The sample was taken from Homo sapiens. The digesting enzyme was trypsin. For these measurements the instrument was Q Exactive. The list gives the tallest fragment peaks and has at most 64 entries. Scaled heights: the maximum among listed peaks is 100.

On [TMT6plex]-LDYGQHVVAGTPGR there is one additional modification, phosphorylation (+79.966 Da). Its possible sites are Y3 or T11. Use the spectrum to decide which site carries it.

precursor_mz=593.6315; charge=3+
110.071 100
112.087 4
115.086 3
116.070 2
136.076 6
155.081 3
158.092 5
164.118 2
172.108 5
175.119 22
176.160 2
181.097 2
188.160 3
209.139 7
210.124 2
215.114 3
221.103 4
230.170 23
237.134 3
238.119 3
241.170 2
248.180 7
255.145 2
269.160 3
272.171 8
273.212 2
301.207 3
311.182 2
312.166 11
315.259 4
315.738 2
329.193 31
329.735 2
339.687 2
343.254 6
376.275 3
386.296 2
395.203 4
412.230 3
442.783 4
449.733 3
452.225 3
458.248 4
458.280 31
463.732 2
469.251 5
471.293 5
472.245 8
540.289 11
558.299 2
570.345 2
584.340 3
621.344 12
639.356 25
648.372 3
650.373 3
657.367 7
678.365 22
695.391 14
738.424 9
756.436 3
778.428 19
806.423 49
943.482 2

Result: site T11, [TMT6plex]-LDYGQHVVAGT[Phospho]PGR. The assignment to T11 agrees with b3+ at 621.344, b4+ at 678.365 and b5+ at 806.423, while the assignment to Y3 does not.

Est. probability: 99%
Assigned peaks: 110.071 = imm(H), 112.087 = imm(R-NH3), 136.076 = imm(Y), 155.081 = int(PG), 158.092 = y1-NH3+, 175.119 = y1+, 209.139 = int(HV-CO), 215.114 = y2-NH3+, 230.170 = tag ion, 237.134 = int(HV), 311.182 = y3-H2O+, 312.166 = y3-NH3+, 315.259 = a1+, 329.193 = y3+, 343.254 = b1+, 412.230 = y4-H3PO4+, 458.280 = b2+, 463.732 = b6-NH3++, 469.251 = y5-H3PO4+, 472.245 = b6++, 540.289 = y6-H3PO4+, 621.344 = b3+, 639.356 = y7-H3PO4+, 650.373 = a4+, 678.365 = b4+, 738.424 = y8-H3PO4+, 778.428 = a5+, 806.423 = b5+, 943.482 = b6+